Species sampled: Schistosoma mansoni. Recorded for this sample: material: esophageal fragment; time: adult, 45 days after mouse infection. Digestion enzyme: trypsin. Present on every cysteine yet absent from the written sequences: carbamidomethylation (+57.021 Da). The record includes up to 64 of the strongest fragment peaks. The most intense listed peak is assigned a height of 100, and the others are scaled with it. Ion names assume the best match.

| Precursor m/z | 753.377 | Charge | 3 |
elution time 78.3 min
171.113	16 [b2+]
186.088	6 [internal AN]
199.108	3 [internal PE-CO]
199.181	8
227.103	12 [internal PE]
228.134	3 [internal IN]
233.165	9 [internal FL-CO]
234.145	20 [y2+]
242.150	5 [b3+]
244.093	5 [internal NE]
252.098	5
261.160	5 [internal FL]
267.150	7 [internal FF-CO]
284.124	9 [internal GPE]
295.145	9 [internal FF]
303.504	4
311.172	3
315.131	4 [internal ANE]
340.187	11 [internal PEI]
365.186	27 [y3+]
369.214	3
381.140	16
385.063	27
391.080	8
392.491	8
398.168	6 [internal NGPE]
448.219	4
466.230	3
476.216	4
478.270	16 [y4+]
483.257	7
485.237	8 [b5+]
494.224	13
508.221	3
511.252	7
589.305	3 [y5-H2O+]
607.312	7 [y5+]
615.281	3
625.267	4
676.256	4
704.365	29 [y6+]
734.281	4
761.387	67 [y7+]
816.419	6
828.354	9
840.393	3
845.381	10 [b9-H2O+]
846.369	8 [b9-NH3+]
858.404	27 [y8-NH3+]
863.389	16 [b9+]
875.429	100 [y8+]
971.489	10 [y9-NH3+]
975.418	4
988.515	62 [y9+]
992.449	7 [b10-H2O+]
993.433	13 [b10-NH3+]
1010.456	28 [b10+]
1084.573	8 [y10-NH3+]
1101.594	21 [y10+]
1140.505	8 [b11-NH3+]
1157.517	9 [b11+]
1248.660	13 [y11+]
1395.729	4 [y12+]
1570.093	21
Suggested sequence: AVANESGSFFFLINGPEIMSK
Conf.: 0.99
Molecular formula: C103H156N24O31S | Calculated monoisotopic mass: 2257.1089 Da | Explained intensity: 78% | Bonds covered: 14 of 20 | Source protein: vesicle-fusing ATPase (G4M0P7) | Neutral mass: 2257.109 Da